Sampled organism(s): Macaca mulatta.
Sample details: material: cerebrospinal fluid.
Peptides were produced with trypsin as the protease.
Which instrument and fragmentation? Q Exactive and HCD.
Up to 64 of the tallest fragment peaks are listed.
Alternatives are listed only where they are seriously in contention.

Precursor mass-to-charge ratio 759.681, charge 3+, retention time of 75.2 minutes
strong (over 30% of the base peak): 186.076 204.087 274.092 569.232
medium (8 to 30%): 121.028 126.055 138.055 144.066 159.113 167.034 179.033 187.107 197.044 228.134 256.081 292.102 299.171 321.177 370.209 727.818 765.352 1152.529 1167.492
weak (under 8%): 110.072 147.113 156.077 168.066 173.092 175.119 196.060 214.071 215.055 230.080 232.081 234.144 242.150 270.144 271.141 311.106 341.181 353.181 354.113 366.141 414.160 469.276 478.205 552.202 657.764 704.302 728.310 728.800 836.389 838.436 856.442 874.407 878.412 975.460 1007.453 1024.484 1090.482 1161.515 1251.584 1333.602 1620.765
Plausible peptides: no peptide assigned